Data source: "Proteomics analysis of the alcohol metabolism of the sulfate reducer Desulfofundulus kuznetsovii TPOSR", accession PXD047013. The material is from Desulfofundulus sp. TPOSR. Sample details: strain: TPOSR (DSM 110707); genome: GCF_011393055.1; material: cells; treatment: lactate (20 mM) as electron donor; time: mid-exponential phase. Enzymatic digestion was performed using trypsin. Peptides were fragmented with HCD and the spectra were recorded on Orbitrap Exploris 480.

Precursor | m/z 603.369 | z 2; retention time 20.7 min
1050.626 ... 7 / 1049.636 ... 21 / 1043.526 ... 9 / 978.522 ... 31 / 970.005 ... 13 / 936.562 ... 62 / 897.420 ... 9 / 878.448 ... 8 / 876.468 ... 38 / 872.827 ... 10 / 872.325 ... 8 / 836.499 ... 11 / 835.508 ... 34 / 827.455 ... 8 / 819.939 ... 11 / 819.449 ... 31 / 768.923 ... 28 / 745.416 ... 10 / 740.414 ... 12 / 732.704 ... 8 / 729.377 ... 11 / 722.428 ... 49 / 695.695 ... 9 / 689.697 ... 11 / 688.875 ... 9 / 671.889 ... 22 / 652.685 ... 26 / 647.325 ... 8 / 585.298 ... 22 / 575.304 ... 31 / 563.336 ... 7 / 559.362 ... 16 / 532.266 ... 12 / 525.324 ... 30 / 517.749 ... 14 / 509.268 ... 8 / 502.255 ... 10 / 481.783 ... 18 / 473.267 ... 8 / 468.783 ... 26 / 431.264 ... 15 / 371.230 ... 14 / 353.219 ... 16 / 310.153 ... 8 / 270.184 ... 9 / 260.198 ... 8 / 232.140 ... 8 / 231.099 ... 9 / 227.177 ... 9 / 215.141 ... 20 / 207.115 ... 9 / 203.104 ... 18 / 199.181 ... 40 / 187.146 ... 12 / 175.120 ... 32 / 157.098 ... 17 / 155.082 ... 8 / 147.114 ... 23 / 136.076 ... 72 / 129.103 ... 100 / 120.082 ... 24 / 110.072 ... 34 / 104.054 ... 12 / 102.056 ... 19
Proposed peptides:
- GVITIYKGNLK (0.99)
Mods: none | Molecular formula: C56H96N14O15 | Monoisotopic mass: 1204.7180 Da | Explained intensity: 43% | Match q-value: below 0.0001 | From protein: DNA integrity scanning protein DisA (disA, A0A1M6MKQ6) | Location: 124-134
Interpreted peaks: 129.103 a2, 136.076 Y immonium, 147.114 y1, 157.098 b2, 187.146 int(IT-CO), 215.141 int(IT), 260.198 y2, 270.184 b3, 353.219 b4-H2O, 371.230 b4, 431.264 y4, 468.783 y8^2, 525.324 y9^2, 559.362 y5, 722.428 y6, 835.508 y7, 936.562 y8, 1049.636 y9